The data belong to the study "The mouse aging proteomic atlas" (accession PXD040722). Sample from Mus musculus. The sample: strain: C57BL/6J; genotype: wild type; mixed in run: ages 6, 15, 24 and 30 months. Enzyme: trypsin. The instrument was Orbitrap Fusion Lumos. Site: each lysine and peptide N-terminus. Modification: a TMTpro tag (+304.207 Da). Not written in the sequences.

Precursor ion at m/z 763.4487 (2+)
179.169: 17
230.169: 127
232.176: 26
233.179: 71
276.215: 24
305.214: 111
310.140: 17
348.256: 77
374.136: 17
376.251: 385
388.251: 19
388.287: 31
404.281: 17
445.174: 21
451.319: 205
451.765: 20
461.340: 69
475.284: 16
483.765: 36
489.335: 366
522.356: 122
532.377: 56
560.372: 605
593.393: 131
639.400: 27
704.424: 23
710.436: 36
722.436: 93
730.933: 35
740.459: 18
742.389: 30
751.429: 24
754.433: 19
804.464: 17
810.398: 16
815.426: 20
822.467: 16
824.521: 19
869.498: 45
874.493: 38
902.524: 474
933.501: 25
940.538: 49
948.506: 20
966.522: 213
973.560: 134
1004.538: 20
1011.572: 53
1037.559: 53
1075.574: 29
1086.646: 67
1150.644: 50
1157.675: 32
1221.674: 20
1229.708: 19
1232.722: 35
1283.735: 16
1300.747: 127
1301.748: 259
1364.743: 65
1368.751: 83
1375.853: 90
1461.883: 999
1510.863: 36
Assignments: {"451.32": "y(1) +K", "522.36": "y(2) +A", "593.39": "y(3) +A", "722.44": "y(4) +E", "966.52": "y(6) +PM(ox)", "483.77": "y(6)^2+", "1037.56": "y(7) +A", "1150.64": "y(8) +L", "376.25": "b(1) +A", "489.34": "b(2) +L", "560.37": "b(3) +A", "804.46": "b(5) +PM(ox)", "933.50": "b(6) +E", "1004.54": "b(7) +A", "1075.57": "b(8) +A", "704.42": "y(4)-H2O", "902.52": "y(6)-CH4SO", "948.51": "y(6)-H2O", "451.77": "y(6)-CH4SO^2+", "973.56": "y(7)-CH4SO", "1086.65": "y(8)-CH4SO", "740.46": "b(5)-CH4SO", "869.50": "b(6)-CH4SO", "940.54": "b(7)-CH4SO", "1011.57": "b(8)-CH4SO", "348.26": "a(1)", "461.34": "a(2)", "532.38": "a(3)", "374.14": "internal-PM(ox)E", "445.17": "internal-APM(ox)E", "305.21": "cleaved tag"}
Possible sequences:
- ALAPM(ox)EAAK (0.80)
- ALAP(ox)MEAAK (0.15)
Too few site-determining ions to place the modification firmly.
Protein match: Solute carrier family 25 member 3 (Slc25a3, Q8VEM8) | Protein positions: 174-182 | Observed mass: 1524.883 Da